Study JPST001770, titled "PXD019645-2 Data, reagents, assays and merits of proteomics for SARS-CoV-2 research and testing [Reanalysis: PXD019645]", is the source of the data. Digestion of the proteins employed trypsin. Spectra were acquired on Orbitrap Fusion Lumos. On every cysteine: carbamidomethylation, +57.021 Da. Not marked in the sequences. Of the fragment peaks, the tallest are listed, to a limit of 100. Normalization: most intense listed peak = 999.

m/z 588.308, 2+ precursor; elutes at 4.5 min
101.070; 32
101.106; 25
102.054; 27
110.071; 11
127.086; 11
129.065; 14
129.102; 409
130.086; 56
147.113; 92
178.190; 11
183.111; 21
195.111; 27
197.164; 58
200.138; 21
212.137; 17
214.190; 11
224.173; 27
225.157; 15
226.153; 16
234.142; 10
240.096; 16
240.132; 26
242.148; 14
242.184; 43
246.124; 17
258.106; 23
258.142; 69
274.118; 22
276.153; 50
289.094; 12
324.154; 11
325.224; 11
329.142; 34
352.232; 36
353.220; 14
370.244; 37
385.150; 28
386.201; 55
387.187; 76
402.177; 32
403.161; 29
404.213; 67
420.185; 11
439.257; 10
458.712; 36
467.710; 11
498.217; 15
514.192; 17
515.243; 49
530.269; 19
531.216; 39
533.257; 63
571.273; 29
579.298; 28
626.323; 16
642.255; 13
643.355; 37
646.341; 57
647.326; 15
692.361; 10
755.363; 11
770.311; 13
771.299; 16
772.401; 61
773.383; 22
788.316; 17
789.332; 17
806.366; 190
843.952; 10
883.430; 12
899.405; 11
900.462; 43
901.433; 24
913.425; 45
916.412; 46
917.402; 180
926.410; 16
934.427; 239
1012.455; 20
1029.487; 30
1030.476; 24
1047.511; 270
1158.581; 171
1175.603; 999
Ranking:
#1 KLQCLEQEK - near certain
Molecular formula: C49H86N14O17S
Explained intensity: 81%
Cleavages seen: 8 of 8
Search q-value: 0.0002
Measured neutral mass: 1174.601 Da
Stretches of unproven order: none
Labelled peaks: [(101.070, "Q immonium"), (101.106, "a(1)"), (102.054, "E immonium"), (129.102, "y(1)-H2O"), (130.086, "y(1)-NH3"), (147.113, "y(1)"), (214.190, "a(2)"), (224.173, "b(2)-H2O"), (225.157, "b(2)-NH3"), (240.096, "internal EQ-H2O"), (242.148, "internal LQ"), (242.184, "b(2)"), (258.106, "internal EQ"), (258.142, "y(2)-H2O"), (276.153, "y(2)"), (289.094, "internal QC"), (352.232, "b(3)-H2O"), (353.220, "b(3)-NH3"), (370.244, "b(3)"), (385.150, "internal CLE-H2O"), (386.201, "y(3)-H2O"), (387.187, "y(3)-NH3"), (402.177, "internal LQC"), (403.161, "internal CLE"), (404.213, "y(3)"), (458.712, "y(7)-H2O^2"), (467.710, "y(7)^2"), (515.243, "y(4)-H2O"), (530.269, "b(4)"), (533.257, "y(4)"), (579.298, "parent-H2O^2"), (626.323, "b(5)-NH3"), (643.355, "b(5)"), (646.341, "y(5)"), (755.363, "b(6)-NH3"), (772.401, "b(6)"), (789.332, "y(6)-NH3"), (806.366, "y(6)"), (883.430, "b(7)-NH3"), (900.462, "b(7)"), (916.412, "y(7)-H2O"), (917.402, "y(7)-NH3"), (934.427, "y(7)"), (1029.487, "b(8)"), (1030.476, "y(8)-NH3"), (1047.511, "y(8)"), (1175.603, "parent")]